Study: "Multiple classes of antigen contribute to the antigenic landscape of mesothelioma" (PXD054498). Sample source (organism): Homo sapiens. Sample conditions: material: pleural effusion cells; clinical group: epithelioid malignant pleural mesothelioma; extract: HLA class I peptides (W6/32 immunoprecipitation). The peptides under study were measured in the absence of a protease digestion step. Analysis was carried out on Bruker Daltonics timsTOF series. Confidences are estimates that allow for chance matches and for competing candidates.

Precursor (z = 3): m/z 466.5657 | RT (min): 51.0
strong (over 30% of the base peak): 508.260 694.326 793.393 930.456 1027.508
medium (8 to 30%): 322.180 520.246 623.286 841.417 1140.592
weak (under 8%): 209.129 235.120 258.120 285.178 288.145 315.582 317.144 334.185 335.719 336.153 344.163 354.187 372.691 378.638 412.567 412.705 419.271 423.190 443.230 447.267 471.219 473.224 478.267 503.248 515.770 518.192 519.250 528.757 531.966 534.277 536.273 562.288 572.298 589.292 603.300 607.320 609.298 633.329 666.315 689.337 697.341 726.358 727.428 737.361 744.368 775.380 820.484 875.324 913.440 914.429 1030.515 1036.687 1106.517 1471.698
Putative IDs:
* AWLPHVADFRW, 0.90
Formula: C69H92N18O14
Theoretical neutral mass: 1396.7040 Da
Bond coverage: 8 of 10
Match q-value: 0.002
From protein: COMM domain-containing protein 5 (COMMD5, Q9GZQ3)
Protein positions: 147-157
Organism: Homo sapiens
Peak labels: y3 +FRW = 508.260; y4 +D = 623.286; y5 +A = 694.326; y6 +V = 793.393; y7 +H = 930.456; y8 +P = 1027.508; y9 +L = 1140.592; b2 +AW = 258.120; b9++ = 519.250; y2-NH3 = 344.163; y6-H2O = 775.380; y7-NH3 = 913.440; y9-NH3++ = 562.288; internal PH = 235.120; internal PHV = 334.185; internal HVAD = 423.190; internal LPHV = 447.267; internal PHVAD = 520.246; internal WLPH = 534.277; y7-NH3 isotope = 914.429